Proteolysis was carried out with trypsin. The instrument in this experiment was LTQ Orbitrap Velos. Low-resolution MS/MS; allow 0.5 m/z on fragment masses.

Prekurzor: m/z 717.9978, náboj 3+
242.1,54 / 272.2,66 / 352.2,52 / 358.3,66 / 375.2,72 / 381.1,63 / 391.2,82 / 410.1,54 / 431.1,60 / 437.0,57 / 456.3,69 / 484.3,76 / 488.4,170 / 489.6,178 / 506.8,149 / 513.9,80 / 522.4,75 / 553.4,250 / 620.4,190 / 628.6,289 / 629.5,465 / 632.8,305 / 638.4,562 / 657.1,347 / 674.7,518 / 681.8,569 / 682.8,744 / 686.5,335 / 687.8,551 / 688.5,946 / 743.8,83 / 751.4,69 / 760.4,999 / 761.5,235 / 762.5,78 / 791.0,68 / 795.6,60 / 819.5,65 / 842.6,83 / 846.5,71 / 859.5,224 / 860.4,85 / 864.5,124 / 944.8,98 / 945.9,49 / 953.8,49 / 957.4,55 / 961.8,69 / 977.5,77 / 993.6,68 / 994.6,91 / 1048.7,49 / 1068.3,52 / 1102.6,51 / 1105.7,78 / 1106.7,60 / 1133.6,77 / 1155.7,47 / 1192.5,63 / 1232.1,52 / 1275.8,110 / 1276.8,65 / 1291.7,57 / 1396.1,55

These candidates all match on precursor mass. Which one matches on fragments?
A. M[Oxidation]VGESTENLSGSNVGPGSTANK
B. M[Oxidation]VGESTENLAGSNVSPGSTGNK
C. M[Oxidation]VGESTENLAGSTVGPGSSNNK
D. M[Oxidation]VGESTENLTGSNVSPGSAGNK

M[Oxidation]VGESTENLAGSTVGPGSSNNK, labeled C. Count of matched b and y ions: 6 for A, 8 for B, 11 for C and 4 for D.

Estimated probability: 0.99
Fragment assignments: 760.4 -> y8+, 638.4 -> b13-H2O++, 687.8 -> b14-H2O++, 761.5 -> y8+ isotope, 859.5 -> y9+, 489.6 -> b9++, 864.5 -> b8+, 944.8 -> y20-H2O++ or y20-NH3++, 842.6 -> y9-NH3+, 1105.7 -> b11+, 977.5 -> b9+, 375.2 -> y3+, 358.3 -> y3-NH3+, 1192.5 -> b12+, 1106.7 -> b11+ isotope, 1048.7 -> b10+, 953.8 -> y20++